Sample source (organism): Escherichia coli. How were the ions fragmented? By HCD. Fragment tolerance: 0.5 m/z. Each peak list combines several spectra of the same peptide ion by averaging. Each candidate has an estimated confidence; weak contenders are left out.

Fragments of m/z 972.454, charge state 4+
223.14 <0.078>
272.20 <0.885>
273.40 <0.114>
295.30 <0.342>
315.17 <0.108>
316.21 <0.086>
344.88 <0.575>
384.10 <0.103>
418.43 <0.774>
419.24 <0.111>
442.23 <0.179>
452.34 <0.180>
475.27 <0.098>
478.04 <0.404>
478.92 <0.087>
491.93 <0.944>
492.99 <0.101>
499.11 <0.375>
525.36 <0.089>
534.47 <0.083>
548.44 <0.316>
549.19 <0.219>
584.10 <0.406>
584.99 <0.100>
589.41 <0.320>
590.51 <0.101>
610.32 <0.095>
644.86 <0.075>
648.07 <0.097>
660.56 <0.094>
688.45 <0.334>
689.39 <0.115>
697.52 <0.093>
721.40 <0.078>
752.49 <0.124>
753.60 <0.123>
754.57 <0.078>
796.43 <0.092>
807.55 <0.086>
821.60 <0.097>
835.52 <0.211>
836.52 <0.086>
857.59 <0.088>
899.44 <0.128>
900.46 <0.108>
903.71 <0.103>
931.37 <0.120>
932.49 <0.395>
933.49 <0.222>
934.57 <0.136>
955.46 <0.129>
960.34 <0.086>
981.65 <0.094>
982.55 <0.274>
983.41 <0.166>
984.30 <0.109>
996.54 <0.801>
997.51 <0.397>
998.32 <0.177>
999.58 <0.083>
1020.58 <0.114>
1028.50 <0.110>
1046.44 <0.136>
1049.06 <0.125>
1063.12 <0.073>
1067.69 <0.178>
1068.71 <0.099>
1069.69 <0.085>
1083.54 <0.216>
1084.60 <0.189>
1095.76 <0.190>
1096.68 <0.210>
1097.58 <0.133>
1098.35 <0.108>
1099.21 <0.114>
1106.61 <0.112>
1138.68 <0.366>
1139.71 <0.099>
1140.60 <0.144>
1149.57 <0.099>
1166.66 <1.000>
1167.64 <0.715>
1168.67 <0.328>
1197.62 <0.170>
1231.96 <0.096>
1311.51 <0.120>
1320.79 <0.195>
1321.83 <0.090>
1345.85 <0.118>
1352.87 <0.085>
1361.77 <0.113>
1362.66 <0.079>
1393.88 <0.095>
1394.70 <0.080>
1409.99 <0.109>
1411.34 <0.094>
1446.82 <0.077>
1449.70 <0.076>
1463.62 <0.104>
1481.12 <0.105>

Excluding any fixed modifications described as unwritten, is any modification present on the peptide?
Yes, as follows: carbamidomethylation on C13, carbamidomethylation on C14 and oxidation on M29.

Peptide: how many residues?
It contains 33 residues.

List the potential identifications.
- RPVVHVFFIAPGC[Carbamidomethyl]C[Carbamidomethyl]YTGYSYSNNNSPFYM[Oxidation]GIPR (0.99)

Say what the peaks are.
y2: 272.20
b5^2 or y5^2: 295.30
b6^2: 344.88
b7^2: 418.43
y4: 442.23
b4: 452.34
b8^2: 491.93
b9^2: 548.44
b10^2: 584.10
b5 or y5: 589.41
b6: 688.45
b6 M+1: 689.39
y6: 752.49
a7: 807.55
b7: 835.52
b7 M+1: 836.52
y7: 899.44
b17^2: 981.65
b8: 982.55
b8 M+1: 983.41
y8: 996.54
y8 M+1: 997.51
b18^2: 1063.12
a9: 1067.69
y9: 1083.54
b9: 1095.76
b19^2: 1106.61
a10: 1138.68
b10: 1166.66
b10 M+1: 1167.64
y10: 1197.62
y11: 1311.51
b12: 1320.79
b12 M+1: 1321.83
b23^2: 1345.85

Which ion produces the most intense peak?
m/z 1166.66 represents b10, namely the first 10 residues (RPVVHVFFIA), charge 1+.